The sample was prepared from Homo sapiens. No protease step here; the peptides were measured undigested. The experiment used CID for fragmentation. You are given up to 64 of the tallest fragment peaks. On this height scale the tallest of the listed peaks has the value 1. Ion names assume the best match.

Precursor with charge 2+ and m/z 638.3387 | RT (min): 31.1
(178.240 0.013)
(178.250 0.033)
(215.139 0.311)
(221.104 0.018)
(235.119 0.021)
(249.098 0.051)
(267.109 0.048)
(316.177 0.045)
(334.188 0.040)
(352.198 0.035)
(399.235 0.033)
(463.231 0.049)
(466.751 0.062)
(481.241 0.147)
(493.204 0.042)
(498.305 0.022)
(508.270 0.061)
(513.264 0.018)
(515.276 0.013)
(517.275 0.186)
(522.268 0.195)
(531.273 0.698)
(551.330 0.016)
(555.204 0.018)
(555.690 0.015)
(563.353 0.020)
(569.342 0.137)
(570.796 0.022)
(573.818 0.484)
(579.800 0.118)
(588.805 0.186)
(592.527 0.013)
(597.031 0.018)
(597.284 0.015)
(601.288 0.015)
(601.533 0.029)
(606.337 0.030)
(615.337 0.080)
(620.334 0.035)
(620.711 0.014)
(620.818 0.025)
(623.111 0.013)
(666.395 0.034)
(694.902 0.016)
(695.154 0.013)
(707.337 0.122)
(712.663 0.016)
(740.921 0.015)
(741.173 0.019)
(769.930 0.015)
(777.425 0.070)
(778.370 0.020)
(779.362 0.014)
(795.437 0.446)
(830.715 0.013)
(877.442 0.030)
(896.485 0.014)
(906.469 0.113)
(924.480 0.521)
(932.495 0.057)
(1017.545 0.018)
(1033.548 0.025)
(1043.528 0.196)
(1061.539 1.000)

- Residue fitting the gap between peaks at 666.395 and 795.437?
  Taking the difference yields 129.042, in agreement with glutamate (E), residue mass 129.043.

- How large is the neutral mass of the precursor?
  From (m/z − 1.00728) × 2 we get 1274.663 Da.

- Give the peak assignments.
    215.14 y2
  235.12 internal HP
  249.10 internal EH-H2O
  267.11 internal EH
  334.19 y3-H2O
  352.20 y3
  399.24 b3
  463.23 y4-H2O
  481.24 y4
  493.20 internal PEEH
  498.31 b4
  508.27 y9-H2O++
  517.28 y9++
  522.27 b9-H2O++
  531.27 b9++
  551.33 b5-H2O
  569.34 b5
  570.80 b10-H2O++
  573.82 y10++
  579.80 b10++
  666.40 b6
  707.34 y6
  777.43 b7-H2O
  778.37 y7
  795.44 b7
  877.44 y8
  896.49 a8
  906.47 b8-H2O
  924.48 b8
  1033.55 y9
  1043.53 b9-H2O
  1061.54 b9

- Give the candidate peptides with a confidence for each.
  ELRVAPEEHPV
Confidence: near certain, 99%
Also possible: none

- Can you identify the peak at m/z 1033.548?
  What appears at m/z 1033.548 is y9, namely the last 9 residues (RVAPEEHPV), charge 1+.

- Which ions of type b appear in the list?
  b3, b4, b5, b6, b7, b8, b9 and b10.

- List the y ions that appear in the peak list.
  y2, y3, y4, y6, y7, y8, y9 and y10.

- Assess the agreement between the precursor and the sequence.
  Error in ppm: +0.7 (calculated m/z 638.3382).